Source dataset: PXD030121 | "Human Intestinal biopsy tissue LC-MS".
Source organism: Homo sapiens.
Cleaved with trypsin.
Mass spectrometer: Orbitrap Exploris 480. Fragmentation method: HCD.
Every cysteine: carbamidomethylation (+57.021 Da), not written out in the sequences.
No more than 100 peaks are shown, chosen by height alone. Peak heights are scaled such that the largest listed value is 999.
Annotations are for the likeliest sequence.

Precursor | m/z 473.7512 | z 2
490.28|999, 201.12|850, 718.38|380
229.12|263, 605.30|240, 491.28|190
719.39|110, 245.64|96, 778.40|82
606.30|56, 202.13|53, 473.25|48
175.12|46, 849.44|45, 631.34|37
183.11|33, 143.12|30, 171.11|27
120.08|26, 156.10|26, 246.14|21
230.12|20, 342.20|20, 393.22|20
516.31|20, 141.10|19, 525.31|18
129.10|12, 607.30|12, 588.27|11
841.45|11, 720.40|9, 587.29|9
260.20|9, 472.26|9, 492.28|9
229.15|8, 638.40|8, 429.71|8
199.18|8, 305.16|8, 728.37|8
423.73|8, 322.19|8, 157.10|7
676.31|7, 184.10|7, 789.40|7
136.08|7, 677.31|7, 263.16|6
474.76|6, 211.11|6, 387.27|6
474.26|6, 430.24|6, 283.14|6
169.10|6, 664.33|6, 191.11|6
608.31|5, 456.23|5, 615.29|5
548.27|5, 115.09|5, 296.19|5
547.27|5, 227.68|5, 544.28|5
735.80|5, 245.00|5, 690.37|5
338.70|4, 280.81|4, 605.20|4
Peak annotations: 120.08 imm F; 141.10 int(PA-CO); 169.10 int(PA); 175.12 y1; 201.12 a2; 202.13 a2 isotope; 211.11 b2-H2O; 229.12 b2; 230.12 b2 isotope; 245.64 y4(2+); 246.14 y4(2+) isotope; 305.16 y2-NH3; 322.19 y2; 342.20 b3; 393.22 y3; 472.26 y4-H2O; 490.28 y4; 491.28 y4 isotope; 492.28 y4 2nd isotope; 587.29 y5-H2O; 588.27 y5-NH3; 605.30 y5; 606.30 y5 isotope; 607.30 y5 2nd isotope; 608.31 y5 3rd isotope; 718.38 y6; 719.39 y6 isotope; 720.40 y6 2nd isotope
Proposed peptides:
1) DIIDPAFR (confidence 99%)
Calculated mass: 945.4920 Da
Mass error: -4.4 ppm
Organism: Homo sapiens
Residues the ladder does not order: D1-I2